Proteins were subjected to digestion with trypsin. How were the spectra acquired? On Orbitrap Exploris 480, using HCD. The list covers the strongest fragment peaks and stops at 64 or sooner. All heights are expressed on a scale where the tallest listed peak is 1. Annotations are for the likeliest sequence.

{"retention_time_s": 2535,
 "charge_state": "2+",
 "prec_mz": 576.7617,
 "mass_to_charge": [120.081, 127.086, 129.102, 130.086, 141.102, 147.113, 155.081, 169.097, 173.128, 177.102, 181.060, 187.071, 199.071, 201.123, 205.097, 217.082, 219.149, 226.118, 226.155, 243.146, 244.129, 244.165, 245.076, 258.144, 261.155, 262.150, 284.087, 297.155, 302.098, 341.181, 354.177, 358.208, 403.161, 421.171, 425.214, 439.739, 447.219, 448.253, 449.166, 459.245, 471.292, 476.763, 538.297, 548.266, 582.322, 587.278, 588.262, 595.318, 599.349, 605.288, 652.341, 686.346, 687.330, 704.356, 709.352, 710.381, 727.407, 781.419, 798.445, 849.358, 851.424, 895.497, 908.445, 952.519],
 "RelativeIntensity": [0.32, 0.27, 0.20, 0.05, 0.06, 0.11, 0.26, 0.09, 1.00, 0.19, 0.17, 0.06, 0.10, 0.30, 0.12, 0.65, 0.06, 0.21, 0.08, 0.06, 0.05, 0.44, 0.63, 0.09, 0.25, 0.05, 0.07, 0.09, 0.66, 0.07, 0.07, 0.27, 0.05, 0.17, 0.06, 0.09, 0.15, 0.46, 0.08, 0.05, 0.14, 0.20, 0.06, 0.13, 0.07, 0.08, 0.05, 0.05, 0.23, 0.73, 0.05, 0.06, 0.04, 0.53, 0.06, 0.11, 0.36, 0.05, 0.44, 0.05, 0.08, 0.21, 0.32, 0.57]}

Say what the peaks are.
147.113 is y1 +K, 261.155 is y2 +N, 447.219 is y4 +GE, 548.266 is y5 +T, 605.288 is y6 +G, 704.356 is y7 +V, 851.424 is y8 +F, 908.445 is y9 +G, 245.076 is b2 +DE, 302.098 is b3 +G, 449.166 is b4 +F, 129.102 is y1-18, 130.086 is y1-17, 243.146 is y2-18, 244.129 is y2-17, 587.278 is y6-18, 588.262 is y6-17, 686.346 is y7-18, 687.330 is y7-17, 284.087 is b3-18, 217.082 is a2, 421.171 is a4, 258.144 is int. VGT, 120.081 is F immonium

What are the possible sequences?
DEGFVGTGENK
Match probability: 99%
Also possible: none found

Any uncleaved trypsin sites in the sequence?
The peptide contains none.

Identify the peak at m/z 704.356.
m/z 704.356 is y7: the last 7 residues (VGTGENK), charge 1+.